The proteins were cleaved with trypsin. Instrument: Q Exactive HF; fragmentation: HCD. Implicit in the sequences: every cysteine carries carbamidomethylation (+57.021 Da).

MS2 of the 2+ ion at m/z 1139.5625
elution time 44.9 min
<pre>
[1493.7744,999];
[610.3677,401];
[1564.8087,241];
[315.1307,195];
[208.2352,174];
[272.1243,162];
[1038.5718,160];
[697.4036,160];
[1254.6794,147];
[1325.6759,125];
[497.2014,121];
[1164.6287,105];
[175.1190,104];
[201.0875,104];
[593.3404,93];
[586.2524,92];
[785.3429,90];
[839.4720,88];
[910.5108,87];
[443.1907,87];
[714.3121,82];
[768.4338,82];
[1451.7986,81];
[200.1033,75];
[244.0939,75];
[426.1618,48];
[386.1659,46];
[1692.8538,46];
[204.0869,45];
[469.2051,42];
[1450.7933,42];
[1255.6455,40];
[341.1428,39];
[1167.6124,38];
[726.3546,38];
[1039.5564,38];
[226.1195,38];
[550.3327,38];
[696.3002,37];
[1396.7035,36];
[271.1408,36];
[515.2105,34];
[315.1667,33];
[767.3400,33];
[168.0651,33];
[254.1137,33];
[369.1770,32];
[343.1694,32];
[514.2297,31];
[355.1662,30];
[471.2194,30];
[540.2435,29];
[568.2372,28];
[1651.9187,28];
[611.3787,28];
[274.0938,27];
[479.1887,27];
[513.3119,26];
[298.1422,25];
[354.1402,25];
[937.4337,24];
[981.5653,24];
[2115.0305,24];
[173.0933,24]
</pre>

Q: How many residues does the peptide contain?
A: The peptide has 25 residues.

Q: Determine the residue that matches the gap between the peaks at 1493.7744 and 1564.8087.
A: For a gap of 71.0343, the match is alanine (A), with residue mass 71.0371.

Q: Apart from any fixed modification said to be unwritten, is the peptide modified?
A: Nope.

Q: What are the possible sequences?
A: AEAAGDAQAPAASEGAAAASPPQLR [confident, 99%]

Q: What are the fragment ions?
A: 173.0933 a2, 175.1190 y1, 200.1033 internal-AQ, 201.0875 b2, 226.1195 internal-PQ, 244.0939 internal-AGD, 254.1137 b3-H2O, 271.1408 internal-AQA, 272.1243 b3, 315.1307 internal-DAQ, 386.1659 internal-DAQA, 497.2014 b6-H2O, 513.3119 y4, 515.2105 b6, 568.2372 b7-H2O, 586.2524 b7, 593.3404 y5-NH3, 610.3677 y5, 696.3002 b8-H2O, 697.4036 y6, 714.3121 b8, 767.3400 b9-H2O, 768.4338 y7, 785.3429 b9, 839.4720 y8, 910.5108 y9, 1038.5718 y11, 1167.6124 y12, 1325.6759 y14, 1396.7035 y15, 1493.7744 y16, 1564.8087 y17, 1692.8538 y18

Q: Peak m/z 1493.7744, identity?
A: Peak m/z 1493.7744 -> y16: the last 16 residues (PAASEGAAAASPPQLR), charge 1+.

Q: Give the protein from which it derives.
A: Enoyl reductase (ER) domain-containing protein (VAT1, A0ABI7WPM1), residues 111 to 135.

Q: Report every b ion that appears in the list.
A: b2, b3, b6, b7, b8 and b9.

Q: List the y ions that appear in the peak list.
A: y1, y4, y5, y6, y7, y8, y9, y11, y12, y14, y15, y16, y17 and y18.